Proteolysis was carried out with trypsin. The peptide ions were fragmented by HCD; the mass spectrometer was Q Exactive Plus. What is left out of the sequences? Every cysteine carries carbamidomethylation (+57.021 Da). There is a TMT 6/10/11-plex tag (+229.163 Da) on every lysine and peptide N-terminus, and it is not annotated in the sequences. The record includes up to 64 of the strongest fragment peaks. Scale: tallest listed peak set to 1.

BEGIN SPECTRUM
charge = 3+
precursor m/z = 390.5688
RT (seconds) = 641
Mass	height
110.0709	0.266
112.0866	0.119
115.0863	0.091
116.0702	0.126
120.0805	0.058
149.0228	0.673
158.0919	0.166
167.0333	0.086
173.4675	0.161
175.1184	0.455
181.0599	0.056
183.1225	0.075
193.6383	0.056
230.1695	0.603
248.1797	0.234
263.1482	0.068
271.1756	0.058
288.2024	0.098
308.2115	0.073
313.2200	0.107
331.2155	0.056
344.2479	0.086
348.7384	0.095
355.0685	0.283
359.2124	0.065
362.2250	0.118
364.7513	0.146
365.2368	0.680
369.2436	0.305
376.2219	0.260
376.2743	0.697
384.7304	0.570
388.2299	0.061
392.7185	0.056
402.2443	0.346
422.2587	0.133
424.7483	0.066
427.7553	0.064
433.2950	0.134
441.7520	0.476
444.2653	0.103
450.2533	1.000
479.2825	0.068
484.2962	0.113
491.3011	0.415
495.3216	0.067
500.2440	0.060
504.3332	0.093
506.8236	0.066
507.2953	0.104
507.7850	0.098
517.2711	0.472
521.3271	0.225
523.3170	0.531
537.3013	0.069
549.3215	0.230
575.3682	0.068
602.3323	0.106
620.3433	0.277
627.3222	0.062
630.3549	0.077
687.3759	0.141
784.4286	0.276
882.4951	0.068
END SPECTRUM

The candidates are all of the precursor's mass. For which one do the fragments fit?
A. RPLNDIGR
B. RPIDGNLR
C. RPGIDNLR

C, that is, RPGIDNLR. Matches among the b and y ions: 5 for A, 10 for B and 12 for C.

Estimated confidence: 99%
Marked peaks: Imm-R-NH3 at 112.09 | y1-NH3 at 158.09 | y1 at 175.12 | b1 2+ at 193.64 | whole tag at 230.17 | y2-NH3 at 271.18 | y2 at 288.20 | b5 2+ at 384.73 | y7 2+ at 392.72 | y3 at 402.24 | b6 2+ at 441.75 | y4-NH3 at 500.24 | y4 at 517.27 | b3-NH3 at 523.32 | y5 at 630.35 | y6 at 687.38 | y7 at 784.43 | b6 at 882.50